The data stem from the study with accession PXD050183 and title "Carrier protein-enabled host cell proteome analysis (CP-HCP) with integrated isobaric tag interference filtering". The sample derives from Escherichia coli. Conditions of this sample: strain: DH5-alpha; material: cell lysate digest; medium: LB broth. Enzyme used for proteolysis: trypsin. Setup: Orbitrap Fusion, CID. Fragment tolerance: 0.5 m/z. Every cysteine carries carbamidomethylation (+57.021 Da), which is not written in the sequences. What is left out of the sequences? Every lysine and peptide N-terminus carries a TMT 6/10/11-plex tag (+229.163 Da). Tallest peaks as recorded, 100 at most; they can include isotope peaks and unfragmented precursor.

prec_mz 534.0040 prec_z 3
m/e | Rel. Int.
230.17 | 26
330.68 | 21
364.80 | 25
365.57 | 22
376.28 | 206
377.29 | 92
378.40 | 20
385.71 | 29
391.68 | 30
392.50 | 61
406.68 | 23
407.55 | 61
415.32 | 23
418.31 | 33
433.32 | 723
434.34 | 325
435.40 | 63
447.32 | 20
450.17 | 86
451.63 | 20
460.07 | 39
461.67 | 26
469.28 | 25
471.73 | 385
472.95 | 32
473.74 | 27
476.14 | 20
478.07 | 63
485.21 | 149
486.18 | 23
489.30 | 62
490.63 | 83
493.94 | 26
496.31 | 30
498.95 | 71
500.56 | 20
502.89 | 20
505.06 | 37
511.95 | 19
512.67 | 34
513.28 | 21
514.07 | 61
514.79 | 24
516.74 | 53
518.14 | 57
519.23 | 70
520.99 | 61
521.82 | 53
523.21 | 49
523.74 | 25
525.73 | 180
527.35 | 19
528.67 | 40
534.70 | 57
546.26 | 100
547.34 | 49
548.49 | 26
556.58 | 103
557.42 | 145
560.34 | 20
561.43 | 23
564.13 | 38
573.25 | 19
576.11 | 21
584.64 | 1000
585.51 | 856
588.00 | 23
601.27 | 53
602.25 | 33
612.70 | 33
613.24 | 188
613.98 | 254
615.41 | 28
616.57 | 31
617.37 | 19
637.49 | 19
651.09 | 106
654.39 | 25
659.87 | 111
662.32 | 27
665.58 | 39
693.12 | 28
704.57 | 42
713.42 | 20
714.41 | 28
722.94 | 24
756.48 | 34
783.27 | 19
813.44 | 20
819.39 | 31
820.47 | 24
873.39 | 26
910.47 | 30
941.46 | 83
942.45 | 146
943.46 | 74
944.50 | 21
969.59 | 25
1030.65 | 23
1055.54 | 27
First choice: QLNQVEILGK (near certain)
PTMs: only the fixed ones; Molecular formula: C66[13C]8H128N16[15N]2O20; Intensity explained: 37%
Ion assignments:
- y1, 376.28
- y2, 433.32
- y3, 546.26
- b4, 713.42
- b6, 941.46
- b6 2+, 471.73
- b8 2+, 584.64
- y8-H2O 2+, 556.58
- a3, 557.42
- b9 2+ or y9-H2O 2+, 613.24